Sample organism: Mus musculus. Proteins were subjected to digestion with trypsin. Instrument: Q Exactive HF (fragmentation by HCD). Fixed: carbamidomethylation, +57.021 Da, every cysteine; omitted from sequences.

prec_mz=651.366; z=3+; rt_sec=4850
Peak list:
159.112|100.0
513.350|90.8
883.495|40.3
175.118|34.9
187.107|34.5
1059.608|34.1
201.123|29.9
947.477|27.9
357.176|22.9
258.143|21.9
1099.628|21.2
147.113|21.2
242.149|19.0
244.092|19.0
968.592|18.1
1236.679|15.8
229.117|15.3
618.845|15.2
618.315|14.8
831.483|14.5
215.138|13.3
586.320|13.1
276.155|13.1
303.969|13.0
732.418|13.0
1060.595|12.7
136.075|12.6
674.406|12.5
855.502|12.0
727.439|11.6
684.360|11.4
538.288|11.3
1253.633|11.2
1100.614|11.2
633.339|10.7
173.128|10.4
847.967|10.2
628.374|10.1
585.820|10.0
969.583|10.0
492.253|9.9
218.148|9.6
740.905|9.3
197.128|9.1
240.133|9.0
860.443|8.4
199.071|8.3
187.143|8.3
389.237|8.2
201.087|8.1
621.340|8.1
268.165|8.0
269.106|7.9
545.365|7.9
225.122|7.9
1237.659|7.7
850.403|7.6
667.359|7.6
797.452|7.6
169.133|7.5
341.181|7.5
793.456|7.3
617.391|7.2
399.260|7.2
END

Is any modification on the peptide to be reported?
None.

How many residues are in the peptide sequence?
Residues: 17.

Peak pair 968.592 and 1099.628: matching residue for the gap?
The residue mass of methionine (M) is 131.040, which matches the gap of 131.036.

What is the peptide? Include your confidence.
SVATLLMHMLQVDPLKR
P(correct): 0.99

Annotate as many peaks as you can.
mz,ion
159.112,a2
513.350,y4
883.495,y15(2+)
175.118,y1
187.107,b2
258.143,b3
1099.628,y9
242.149,internal LQ
968.592,y8
1236.679,y10
618.845,y10(2+)
215.138,internal TL
855.502,y7
727.439,y6
684.360,y11(2+)
847.967,y14(2+)
628.374,y5
740.905,y12(2+)
197.128,internal TL-18
240.133,b3-18
187.143,internal TL-28
269.106,internal MH
797.452,y13(2+)
341.181,b4-18
399.260,internal ATLL

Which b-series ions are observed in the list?
b2 and b3.